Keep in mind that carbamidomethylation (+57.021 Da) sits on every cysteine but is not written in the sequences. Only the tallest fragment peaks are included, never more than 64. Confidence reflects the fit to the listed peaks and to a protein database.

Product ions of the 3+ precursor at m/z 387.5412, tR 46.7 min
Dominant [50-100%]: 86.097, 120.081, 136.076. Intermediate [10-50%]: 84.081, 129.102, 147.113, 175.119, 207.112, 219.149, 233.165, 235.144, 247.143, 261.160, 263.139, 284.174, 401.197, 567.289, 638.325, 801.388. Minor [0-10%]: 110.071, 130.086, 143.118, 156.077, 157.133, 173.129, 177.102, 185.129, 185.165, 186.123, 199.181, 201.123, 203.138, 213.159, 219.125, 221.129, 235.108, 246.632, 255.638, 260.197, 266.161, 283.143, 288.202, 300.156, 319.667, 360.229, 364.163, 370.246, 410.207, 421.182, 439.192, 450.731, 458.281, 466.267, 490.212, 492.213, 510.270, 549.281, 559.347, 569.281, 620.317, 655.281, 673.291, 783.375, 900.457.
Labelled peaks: 147.113 (y1), 284.174 (y2), 207.112 (y3++), 510.270 (y4), 255.638 (y4++), 567.289 (y5), 638.325 (y6), 319.667 (y6++), 801.388 (y7), 401.197 (y7++), 900.457 (y8), 450.731 (y8++), 261.160 (b2), 360.229 (b3), 129.102 (y1-H2O), 130.086 (y1-NH3), 266.161 (y2-H2O), 246.632 (y4-H2O++), 549.281 (y5-H2O), 620.317 (y6-H2O), 783.375 (y7-H2O), 233.165 (a2), 219.149 (internal-FV-CO), 235.108 (internal-YA), 235.144 (internal-VY-CO), 247.143 (internal-FV), 263.139 (internal-VY), 364.163 (internal-PEH), 410.207 (internal-FVY), 421.182 (internal-GPEH), 84.081 (imm(K-NH3)), 86.097 (imm(L/I)), 110.071 (imm(H)), 120.081 (imm(F)), 136.076 (imm(Y))
Best hit: LFVYAGPEHK
Match probability: 99%
Other possibilities: none
PTMs: none; Molecular formula: C56H81N13O14; Theoretical neutral mass: 1159.6026 Da; Share of listed intensity explained: 86%; Bond coverage: 8 of 9; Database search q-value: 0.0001; Residues the ladder does not order: L1-F2

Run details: Proteolytic enzyme: trypsin.